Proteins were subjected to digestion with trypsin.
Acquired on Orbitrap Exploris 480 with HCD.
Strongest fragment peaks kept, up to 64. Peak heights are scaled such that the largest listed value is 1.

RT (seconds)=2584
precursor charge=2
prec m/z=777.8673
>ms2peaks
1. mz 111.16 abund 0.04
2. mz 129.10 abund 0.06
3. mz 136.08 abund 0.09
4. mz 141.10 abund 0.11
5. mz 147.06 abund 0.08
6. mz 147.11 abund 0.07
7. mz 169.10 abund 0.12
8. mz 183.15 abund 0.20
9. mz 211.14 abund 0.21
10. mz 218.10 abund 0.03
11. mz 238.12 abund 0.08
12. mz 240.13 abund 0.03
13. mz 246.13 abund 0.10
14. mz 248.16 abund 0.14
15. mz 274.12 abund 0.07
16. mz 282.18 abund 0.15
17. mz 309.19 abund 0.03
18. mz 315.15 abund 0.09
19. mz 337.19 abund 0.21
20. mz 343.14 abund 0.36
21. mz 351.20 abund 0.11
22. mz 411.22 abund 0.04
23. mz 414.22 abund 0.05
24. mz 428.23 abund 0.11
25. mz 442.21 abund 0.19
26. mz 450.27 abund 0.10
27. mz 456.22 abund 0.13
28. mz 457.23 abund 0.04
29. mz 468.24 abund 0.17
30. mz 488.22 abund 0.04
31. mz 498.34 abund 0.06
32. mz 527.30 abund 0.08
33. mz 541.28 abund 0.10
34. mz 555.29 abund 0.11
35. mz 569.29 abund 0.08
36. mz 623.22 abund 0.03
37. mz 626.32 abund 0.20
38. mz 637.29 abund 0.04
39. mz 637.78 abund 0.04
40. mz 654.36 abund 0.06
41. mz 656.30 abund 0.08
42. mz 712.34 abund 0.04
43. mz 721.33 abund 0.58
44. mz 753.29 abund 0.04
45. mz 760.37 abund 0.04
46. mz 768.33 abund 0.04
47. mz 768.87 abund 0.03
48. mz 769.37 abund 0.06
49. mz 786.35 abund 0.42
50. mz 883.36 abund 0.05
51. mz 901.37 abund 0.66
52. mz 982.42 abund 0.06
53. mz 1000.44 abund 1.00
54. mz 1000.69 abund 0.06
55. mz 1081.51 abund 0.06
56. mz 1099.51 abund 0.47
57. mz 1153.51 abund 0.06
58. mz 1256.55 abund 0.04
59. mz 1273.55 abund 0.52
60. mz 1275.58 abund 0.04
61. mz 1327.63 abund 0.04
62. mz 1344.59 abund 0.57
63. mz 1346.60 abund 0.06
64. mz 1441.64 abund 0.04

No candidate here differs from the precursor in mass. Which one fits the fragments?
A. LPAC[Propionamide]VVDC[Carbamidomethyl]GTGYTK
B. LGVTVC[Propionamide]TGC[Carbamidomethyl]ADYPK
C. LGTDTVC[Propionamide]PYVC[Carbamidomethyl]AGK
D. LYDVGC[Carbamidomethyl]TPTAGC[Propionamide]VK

The peptide is LPAC[Propionamide]VVDC[Carbamidomethyl]GTGYTK (A).

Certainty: 90%
Marked peaks: y1-H2O at 129.10 | imm. Y at 136.08 | int(PA-CO) at 141.10 | y1 at 147.11 | int(PA) at 169.10 | a2 at 183.15 | b2 at 211.14 | int(C[Propionamide]V-CO) at 246.13 | y2 at 248.16 | int(C[Propionamide]V) at 274.12 | b3 at 282.18 | int(PAC[Propionamide]) at 343.14 | y3 at 411.22 | a4 at 428.23 | int(PAC[Propionamide]V) at 442.21 | b4 at 456.22 | y4 at 468.24 | int(C[Propionamide]VVD) at 488.22 | a5 at 527.30 | int(PAC[Propionamide]VV) at 541.28 | b5 at 555.29 | y5 at 569.29 | y6 at 626.32 | y11++ at 637.29 | b6 at 654.36 | y13++ at 721.33 | y7-H2O at 768.33 | prec-H2O++ at 768.87 | y7 at 786.35 | y8-H2O at 883.36 | y8 at 901.37 | y9-H2O at 982.42 | y9 at 1000.44 | y10-H2O at 1081.51 | y10 at 1099.51 | y11 at 1273.55 | y12 at 1344.59 | y13 at 1441.64